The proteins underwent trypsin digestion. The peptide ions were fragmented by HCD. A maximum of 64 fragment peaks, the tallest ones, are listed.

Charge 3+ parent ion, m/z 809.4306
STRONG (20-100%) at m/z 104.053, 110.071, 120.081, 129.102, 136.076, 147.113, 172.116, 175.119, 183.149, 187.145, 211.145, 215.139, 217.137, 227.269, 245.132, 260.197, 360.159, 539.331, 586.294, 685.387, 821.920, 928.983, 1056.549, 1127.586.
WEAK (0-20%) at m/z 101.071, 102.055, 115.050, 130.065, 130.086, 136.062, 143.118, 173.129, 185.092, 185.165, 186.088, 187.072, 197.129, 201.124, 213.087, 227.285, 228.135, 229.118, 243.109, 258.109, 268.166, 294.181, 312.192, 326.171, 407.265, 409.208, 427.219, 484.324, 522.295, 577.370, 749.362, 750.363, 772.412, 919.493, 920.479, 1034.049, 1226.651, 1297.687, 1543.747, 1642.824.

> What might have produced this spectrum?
{"MLDPLTIVDMAVAHFSPVNDLK": "90%"}

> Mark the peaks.
Imm-M (104.053), Imm-H (110.071), Imm-F (120.081), y1-18 (129.102), y1-17 (130.086), y1 (147.113), int(PL-28) (183.149), int(SP) (185.092), int(LT-28) (187.145), int(PV) (197.129), int(LD-28) (201.124), int(PL) (211.145), int(DP) (213.087), int(LT) (215.139), a2 (217.137), int(LD) (229.118), b2 (245.132), y2 (260.197), int(PLT-18) (294.181), int(PLT) (312.192), int(LDP) (326.171), b3 (360.159), int(DPLT) (427.219), y6 (685.387), y7 (772.412), y15^2+ (821.920), y8 (919.493), y17^2+ (928.983), y19^2+ (1034.049), y9 (1056.549), y10 (1127.586), y11 (1226.651), y12 (1297.687), y14 (1543.747), y15 (1642.824)